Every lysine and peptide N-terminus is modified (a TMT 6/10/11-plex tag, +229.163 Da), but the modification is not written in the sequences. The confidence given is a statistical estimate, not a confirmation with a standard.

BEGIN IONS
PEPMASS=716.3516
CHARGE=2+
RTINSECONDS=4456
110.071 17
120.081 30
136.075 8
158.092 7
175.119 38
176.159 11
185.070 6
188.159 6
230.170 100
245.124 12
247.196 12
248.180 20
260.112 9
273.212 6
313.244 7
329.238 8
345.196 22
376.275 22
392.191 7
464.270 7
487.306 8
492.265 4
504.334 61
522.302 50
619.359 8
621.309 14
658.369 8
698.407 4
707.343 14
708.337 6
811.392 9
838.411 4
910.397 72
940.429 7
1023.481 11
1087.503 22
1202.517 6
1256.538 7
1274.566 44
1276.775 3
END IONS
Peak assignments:
175.119 y1
522.302 y4
811.392 y7
940.429 y8
1087.503 y9
345.196 b1
492.265 b2
621.309 b3
708.337 b4
910.397 b6
1023.481 b7
158.092 y1-17
245.124 y2-17
392.191 y3-17
464.270 a2
707.343 p-18(2+)
120.081 imm(F)
230.170 whole tag
Likeliest peptide: DFESSDIFSR
Certainty: 0.99
Mods: only the fixed ones; Calculated monoisotopic mass: 1430.6881 Da; Precursor error: +0.4 ppm; Intensity explained: 60%; Backbone bonds with an ion: 7 of 9; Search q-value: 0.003; Protein: High molecular weight rhoptry protein 3 (RhopH3, B0M0W2); Protein positions: 664-673; Residues whose order the peaks leave open: S5-D6, F8-S9

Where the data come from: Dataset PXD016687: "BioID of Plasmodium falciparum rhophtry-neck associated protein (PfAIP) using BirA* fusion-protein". The sample was taken from Plasmodium falciparum. Cleavage enzyme: trypsin.